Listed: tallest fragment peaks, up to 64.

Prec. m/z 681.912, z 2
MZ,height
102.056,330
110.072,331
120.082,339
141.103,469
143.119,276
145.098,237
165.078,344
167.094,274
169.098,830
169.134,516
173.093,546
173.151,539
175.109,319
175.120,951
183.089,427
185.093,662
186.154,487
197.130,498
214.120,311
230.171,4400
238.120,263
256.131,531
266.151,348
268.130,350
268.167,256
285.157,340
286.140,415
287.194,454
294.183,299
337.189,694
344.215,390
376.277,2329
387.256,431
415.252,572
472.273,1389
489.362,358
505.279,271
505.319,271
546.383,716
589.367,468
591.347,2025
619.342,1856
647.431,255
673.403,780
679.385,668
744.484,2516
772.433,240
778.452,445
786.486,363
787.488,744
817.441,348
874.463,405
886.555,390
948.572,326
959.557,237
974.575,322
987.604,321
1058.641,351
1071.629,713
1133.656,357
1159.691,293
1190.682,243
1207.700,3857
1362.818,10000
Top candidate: (tmt)-GGAGFPTGLK(tmt) (prob. 0.99)
Calculated mass: 1361.8073 Da; Intensity explained: 59%; Bonds covered: 9 of 9; Organism: Cupriavidus necator; Order not shown by the fragments: none
Peak assignments: 376.277: y(1) +K(tmt); 489.362: y(2) +L; 546.383: y(3) +G; 647.431: y(4) +T; 744.484: y(5) +P; 948.572: y(7) +GF; 287.194: b(1) +(tmt)-G; 344.215: b(2) +G; 415.252: b(3) +A; 472.273: b(4) +G; 619.342: b(5) +F; 817.441: b(7) +PT; 874.463: b(8) +G; 387.256: a(3); 591.347: a(5); 673.403: prec-NH3++; 1362.818: prec; 238.120: int(PTG-H2O); 256.131: int(PTG); 120.082: imm(F); 230.171: tag ion

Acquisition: The material is from Cupriavidus necator H16. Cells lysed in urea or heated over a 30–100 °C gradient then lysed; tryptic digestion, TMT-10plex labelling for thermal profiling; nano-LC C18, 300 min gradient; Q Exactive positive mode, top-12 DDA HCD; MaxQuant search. The sample: strain: H16; material: cells. The proteins were cleaved with trypsin. The instrument used was Q Exactive. Note that fragments of known charge are reported as if singly charged.